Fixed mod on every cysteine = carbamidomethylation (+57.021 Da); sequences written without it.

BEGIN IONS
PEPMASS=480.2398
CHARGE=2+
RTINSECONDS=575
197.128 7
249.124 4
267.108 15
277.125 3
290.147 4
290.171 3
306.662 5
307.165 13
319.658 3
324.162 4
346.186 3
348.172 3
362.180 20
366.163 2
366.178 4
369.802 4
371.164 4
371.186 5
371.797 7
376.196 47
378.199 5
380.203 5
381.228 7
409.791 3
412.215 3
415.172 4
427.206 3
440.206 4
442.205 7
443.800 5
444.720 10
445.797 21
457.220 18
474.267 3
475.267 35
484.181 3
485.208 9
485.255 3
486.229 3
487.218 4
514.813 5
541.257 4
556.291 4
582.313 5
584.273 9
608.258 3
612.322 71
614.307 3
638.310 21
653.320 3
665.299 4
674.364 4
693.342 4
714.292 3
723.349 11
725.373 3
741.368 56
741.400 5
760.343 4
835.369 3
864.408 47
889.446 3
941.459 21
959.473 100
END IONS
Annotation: 376.196 y3; 475.267 y4; 612.322 y5; 306.662 y5^2; 741.368 y6; 371.186 y6^2; 444.720 y7^2; 485.208 b4; 584.273 b5; 723.349 y6-H2O; 362.180 y6-H2O^2; 457.220 a4; 556.291 a5; 959.473 parent; 366.178 int. EHV
Best match: AFEHVSNR [99%]
PTMs: none | Monoisotopic mass: 958.4621 Da | Intensity explained: 57% | Cleavages seen: 5 of 7 | Organism: Brucella abortus | Order not fixed by the main ion series: S6-R8

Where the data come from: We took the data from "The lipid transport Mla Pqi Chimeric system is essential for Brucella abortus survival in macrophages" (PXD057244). Organism: Brucella abortus. The sample: material: cell lysate; extract: Strep-tag affinity pull-down of MpcA (MagStrep XT beads). Protein cleavage by trypsin. The measurements were made on timsTOF Pro.